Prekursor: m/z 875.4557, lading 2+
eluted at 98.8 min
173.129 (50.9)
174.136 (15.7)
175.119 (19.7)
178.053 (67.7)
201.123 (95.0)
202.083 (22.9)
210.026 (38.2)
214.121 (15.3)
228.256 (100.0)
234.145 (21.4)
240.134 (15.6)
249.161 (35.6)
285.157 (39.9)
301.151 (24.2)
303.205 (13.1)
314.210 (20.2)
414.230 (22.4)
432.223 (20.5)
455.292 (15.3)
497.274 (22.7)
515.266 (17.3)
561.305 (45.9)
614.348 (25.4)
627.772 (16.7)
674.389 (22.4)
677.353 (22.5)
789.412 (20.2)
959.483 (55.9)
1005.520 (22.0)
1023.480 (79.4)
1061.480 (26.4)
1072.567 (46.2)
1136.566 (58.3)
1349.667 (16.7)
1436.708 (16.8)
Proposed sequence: SLLSNVISM(+15.99)DINNVSK - 99%
Mods: oxidation on M9 | Precursor error: -0.6 ppm | Share of listed intensity explained: 56% | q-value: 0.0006
Fragment annotation:
m/z 173.129: a2
m/z 201.123: b2
m/z 202.083: int(SN)
m/z 214.121: int(NV)
m/z 234.145: y2
m/z 301.151: int(SNV)
m/z 314.210: b3
m/z 497.274: b5-H2O
m/z 561.305: y5
m/z 614.348: b6
m/z 674.389: y6
m/z 789.412: y7
m/z 959.483: y9-CH4SO
m/z 1023.480: y9
m/z 1072.567: y10-CH4SO
m/z 1136.566: y10
m/z 1349.667: y12
m/z 1436.708: y13

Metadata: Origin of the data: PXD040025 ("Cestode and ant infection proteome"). In terms of species, the sample is from Temnothorax nylanderi. The protease used was trypsin. Spectra were recorded on Q Exactive HF using HCD fragmentation.